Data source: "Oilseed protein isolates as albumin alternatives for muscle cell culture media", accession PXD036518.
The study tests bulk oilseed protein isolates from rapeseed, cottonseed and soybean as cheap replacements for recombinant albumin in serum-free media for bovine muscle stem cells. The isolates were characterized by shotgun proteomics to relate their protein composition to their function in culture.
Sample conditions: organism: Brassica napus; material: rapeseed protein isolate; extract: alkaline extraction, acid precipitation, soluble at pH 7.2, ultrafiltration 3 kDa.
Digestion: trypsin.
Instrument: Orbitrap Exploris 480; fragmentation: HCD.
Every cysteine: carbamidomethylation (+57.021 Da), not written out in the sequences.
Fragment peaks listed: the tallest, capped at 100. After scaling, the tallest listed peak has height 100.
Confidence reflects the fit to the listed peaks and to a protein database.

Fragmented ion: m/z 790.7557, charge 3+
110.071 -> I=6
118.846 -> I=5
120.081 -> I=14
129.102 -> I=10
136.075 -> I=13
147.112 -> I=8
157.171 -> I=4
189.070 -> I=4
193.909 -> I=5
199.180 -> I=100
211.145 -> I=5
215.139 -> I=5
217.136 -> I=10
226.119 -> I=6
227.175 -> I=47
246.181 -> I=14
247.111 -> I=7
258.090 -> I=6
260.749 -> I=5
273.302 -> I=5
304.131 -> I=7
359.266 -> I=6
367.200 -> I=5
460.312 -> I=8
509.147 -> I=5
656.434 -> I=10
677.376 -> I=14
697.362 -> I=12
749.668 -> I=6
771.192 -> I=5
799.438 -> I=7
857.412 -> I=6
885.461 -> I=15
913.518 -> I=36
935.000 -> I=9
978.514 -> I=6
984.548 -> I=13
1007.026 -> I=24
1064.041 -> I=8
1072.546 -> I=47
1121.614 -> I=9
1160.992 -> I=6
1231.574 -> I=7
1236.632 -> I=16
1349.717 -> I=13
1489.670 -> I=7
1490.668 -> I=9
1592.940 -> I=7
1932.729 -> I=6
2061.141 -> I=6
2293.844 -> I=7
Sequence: IIMGSVSSFVIDHAPCPVTIVK, 0.99
Molecular formula: C107H176N26O30S2
Calculated mass: 2369.2487 Da
Mass error: -1.5 ppm
Share of listed intensity explained: 71%
Observed mass: 2369.245 Da
Residues the ladder does not order: S7-V10, P15-C16, P17-V18
Fragment matches:
110.071  imm(H)
120.081  imm(F)
129.102  y1-H2O
147.112  y1
189.070  int MG
199.180  a2
215.139  int TI
227.175  b2
246.181  y2
258.090  int PC
359.266  y3
460.312  y4
656.434  y6
799.438  y7-NH3
885.461  y16++
913.518  y8
935.000  y17++
978.514  y18++
984.548  y9
1007.026  y19++
1064.041  y20-NH3++
1072.546  y20++
1121.614  y10
1236.632  y11
1349.717  y12